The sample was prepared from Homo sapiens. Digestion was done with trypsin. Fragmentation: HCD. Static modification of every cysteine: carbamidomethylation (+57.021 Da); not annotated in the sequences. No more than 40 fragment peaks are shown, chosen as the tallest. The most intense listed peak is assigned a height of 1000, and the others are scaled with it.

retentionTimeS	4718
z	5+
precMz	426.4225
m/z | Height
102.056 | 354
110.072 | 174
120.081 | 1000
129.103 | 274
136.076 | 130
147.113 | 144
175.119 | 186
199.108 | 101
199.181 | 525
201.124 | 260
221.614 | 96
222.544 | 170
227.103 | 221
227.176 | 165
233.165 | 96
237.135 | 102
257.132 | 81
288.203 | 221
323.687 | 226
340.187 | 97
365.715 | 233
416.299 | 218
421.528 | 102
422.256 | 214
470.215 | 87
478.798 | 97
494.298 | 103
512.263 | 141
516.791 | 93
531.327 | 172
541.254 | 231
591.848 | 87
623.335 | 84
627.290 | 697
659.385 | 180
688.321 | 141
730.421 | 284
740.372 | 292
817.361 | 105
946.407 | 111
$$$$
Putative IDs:
1. GGHFAAFEEPELLAQDIRK: very high, 99%
Elemental formula: C96H146N26O29
Matched intensity: 63%
Backbone bonds with an ion: 12 of 18
Source protein: Epoxide hydrolase 1 (EPHX1, P07099)
Residues: 429-447
Observed mass: 2127.076 Da
Peak assignments: [(102.056, "imm E"), (110.072, "imm H"), (120.081, "imm F"), (129.103, "y1-H2O"), (147.113, "y1"), (199.108, "int(EP-CO)"), (199.181, "int(LL-CO)"), (227.103, "int(EP)"), (227.176, "int(LL)"), (340.187, "int(PEL)"), (365.715, "y6++"), (416.299, "y3"), (422.256, "y7++"), (470.215, "b5"), (478.798, "y8++"), (531.327, "y4"), (541.254, "b6"), (591.848, "y10++"), (659.385, "y5"), (688.321, "b7"), (730.421, "y6"), (817.361, "b8"), (946.407, "b9")]